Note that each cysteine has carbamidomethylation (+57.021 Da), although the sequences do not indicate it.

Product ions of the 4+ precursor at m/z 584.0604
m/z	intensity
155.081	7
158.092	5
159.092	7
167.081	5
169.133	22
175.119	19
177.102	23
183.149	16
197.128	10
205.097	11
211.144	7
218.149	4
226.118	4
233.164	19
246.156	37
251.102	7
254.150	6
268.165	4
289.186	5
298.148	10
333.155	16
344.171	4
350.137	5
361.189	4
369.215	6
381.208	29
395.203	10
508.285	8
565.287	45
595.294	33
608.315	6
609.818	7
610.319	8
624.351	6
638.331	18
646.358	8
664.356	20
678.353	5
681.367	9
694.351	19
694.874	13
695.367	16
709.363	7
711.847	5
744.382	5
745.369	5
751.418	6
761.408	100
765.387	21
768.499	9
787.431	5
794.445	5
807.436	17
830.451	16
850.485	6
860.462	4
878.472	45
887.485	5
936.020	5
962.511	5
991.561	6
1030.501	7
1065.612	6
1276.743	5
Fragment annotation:
175.12  y1
246.16  y2
595.29  y5
298.15  y5²⁺
609.82  y11²⁺
638.33  y12²⁺
694.87  y13²⁺
751.42  y14²⁺
830.45  y16²⁺
205.10  b2
333.16  b3
158.09  y1-NH3
878.47  y17-NH3²⁺
177.10  a2
226.12  int GPA
268.17  int LGP
369.22  int PLSA
624.35  int PAALRD
610.32  y11²⁺ 13C
Call: GFQMPLSALLGPAALRDPHDAR, near certain
PTMs: none
Chemical formula: C103H165N31O29S
Monoisotopic mass: 2332.2110 Da
Explained intensity: 35%
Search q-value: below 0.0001
Protein match: DNA-binding protein, putative (SPO3313, Q5LN99)
Position in protein: 56-77
Protein's organism: Ruegeria pomeroyi
Likely interfering peptide: ISGHIADLAIPVGFWR, 3+, precursor 584.66. Ions: b4 395.20, b5 508.29, y4 565.29, y5 664.36, b7 694.35, y6 761.41, b8 807.44, b10 991.56

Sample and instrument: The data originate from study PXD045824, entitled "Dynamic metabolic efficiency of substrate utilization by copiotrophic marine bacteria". The study covers Alteromonas macleodii and Ruegeria pomeroyi DSS-3. Experimental condition: strain: DSS-3; material: cells; medium: glucose + acetate. Protein digestion was performed with trypsin. For these measurements the instrument was Orbitrap Fusion.